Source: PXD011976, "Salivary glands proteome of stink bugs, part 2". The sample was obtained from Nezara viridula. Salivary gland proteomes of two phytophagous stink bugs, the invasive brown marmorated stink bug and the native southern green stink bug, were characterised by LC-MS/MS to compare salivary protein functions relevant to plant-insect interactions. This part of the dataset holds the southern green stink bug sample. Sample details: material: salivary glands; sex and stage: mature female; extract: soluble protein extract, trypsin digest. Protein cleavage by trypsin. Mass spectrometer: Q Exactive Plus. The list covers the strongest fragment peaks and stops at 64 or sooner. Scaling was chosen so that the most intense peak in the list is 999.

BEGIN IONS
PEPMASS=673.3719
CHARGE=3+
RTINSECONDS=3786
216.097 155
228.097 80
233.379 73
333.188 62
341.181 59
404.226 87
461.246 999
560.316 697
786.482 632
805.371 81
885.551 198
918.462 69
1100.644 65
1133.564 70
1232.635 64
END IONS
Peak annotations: y3 +GTR 333.188 | y4 +A 404.226 | y5 +G 461.246 | y6 +V 560.316 | y8 +IL 786.482 | y9 +V 885.551 | y11 +SQ 1100.644 | b8 805.371 | b9 +I 918.462 | b11 +SQ 1133.564 | b3-H2O 228.097 | b4-H2O 341.181 | int(SQ) 216.097
Possible identities:
- ASSLSMDIISQVILVGAGTR [90%]
Monoisotopic mass: 2017.0878 Da
Precursor mass error: +3.0 ppm
Bonds covered: 8 of 19
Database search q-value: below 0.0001
Measured neutral mass: 2017.094 Da